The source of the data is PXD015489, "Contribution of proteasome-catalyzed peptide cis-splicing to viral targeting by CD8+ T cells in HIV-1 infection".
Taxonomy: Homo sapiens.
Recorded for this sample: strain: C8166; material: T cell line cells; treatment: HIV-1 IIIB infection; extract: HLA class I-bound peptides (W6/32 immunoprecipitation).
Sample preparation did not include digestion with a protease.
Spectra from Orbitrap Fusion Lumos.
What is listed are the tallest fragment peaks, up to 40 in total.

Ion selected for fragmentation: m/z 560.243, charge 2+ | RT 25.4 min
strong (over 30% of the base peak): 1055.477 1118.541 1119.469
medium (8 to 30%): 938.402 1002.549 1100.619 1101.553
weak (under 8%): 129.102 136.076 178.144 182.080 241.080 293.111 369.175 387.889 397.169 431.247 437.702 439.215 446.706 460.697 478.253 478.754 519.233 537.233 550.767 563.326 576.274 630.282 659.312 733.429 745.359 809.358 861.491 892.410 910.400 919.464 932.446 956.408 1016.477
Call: (-17.03)-QEGVM(+15.99)HKEY
Match confidence: 90%
Modifications: cyclisation to pyroglutamate on the N-terminus and oxidation on M5
Elemental formula: C48H70N12O17S
Calculated mass: 1118.4703 Da
Matched intensity: 33%
Bond coverage: 6 of 8
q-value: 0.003
From protein: Ubiquitin carboxyl-terminal hydrolase 16 (USP16, Q9Y5T5)
Position in protein: 500-508
Residues the ladder does not order: Q1-E2, G3-V4
Annotated peaks: immonium Y (136.076); y1 (182.080); b2 (241.080); y2-H2O (293.111); a4 (369.175); b4 (397.169); y3 (439.215); b8-H2O++ (460.697); y4 (576.274); y5-CH4SO (659.312); b7-CH4SO (745.359); b7 (809.358); a8 (910.400); b8 (938.402); p (1119.469)